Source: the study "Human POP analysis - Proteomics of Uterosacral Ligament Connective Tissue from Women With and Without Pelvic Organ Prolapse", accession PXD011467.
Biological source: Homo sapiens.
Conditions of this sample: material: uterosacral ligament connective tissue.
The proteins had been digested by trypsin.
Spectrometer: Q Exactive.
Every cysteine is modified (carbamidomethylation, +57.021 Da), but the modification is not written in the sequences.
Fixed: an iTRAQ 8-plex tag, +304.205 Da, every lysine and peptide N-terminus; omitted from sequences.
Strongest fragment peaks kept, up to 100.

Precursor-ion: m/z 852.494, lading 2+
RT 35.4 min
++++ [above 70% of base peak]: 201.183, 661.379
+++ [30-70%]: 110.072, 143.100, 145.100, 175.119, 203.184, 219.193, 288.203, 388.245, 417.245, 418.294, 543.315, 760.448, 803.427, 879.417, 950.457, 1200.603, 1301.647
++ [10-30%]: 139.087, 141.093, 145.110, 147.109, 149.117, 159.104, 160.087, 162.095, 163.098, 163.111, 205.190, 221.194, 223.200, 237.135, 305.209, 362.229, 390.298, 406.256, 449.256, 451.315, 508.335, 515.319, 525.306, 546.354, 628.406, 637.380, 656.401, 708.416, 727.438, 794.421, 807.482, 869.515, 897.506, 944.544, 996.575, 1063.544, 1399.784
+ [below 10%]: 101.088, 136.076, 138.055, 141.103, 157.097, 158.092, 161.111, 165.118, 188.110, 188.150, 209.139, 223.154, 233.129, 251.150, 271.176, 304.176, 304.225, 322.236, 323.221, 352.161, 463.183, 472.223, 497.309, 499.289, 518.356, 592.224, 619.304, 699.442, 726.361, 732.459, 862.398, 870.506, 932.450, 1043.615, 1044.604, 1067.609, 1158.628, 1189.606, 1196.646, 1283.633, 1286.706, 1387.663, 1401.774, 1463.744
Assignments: y1 +K 451.32 | y2 +G 508.34 | y3 +E 637.38 | y4 +A 708.42 | y5 +V 807.48 | y6 +H 944.54 | y7 +V 1043.62 | y8 +D 1158.63 | y9 +Q 1286.71 | b1 +L 418.29 | b2 +Q 546.35 | b3 +D 661.38 | b4 +V 760.45 | b5 +H 897.51 | b5++ 449.26 | b6 +V 996.58 | b7 +A 1067.61 | b8 +E 1196.65 | b7-H2O++ 525.31 | a1 390.30 | a2 518.36 | a5 869.52 | DVH internal 352.16 | imm H 110.07 | whole tag 305.21
Potential peptides:
  LQDVHVAEGK (prob. 99%)
Formula: C61[13C]14H126N20[15N]2O22; Calculated monoisotopic mass: 1702.9827 Da; Share of listed intensity explained: 27%; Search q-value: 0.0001; Source protein: Myosin light chain kinase, smooth muscle (MYLK, Q15746); Organism: Homo sapiens; Neutral mass: 1702.973 Da